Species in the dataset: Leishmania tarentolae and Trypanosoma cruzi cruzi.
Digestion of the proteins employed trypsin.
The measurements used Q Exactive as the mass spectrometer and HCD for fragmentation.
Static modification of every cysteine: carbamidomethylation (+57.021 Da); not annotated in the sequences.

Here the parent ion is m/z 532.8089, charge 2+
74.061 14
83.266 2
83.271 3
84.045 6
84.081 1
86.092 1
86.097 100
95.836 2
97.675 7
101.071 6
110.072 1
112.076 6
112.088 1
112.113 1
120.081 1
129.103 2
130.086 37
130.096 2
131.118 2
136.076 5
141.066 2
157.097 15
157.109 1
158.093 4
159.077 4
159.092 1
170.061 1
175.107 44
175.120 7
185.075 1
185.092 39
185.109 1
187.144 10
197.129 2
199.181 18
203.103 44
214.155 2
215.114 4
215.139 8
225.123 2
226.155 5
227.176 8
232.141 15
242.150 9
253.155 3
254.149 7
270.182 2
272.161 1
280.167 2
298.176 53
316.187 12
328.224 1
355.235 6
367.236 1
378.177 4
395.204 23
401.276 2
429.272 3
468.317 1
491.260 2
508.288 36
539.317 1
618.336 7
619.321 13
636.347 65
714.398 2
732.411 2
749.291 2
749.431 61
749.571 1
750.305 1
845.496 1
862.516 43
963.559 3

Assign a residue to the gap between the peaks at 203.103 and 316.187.
Difference 113.084, in line with leucine or isoleucine (L/I) (residue mass 113.084).

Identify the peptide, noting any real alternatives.
TTLIRSM(ox)VK
ID confidence: 95%

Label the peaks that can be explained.
74.061 is a1 | 84.081 is imm(K-NH3) | 86.097 is imm(L/I) | 112.088 is imm(R-NH3) | 129.103 is y1-H2O | 130.086 is y1-NH3 | 175.107 is a2 | 185.092 is b2-H2O | 187.144 is TL-CO internal | 197.129 is TL-H2O internal | 199.181 is LI-CO internal | 203.103 is b2 | 215.139 is TL internal | 227.176 is LI internal | 298.176 is b3-H2O | 316.187 is b3 | 328.224 is TLI internal | 401.276 is a4 | 429.272 is b4 | 618.336 is y5-H2O | 619.321 is y5-NH3 | 636.347 is y5 | 732.411 is y6-NH3 | 749.431 is y6 | 845.496 is y7-NH3 | 862.516 is y7 | 963.559 is y8

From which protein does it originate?
Bms1-type G domain-containing protein (LtaPh_2819300, A0A640KLI0, Leishmania tarentolae), residues 100 to 108.

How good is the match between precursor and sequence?
Since the calculated m/z is 532.8103, the error works out to -2.6 ppm.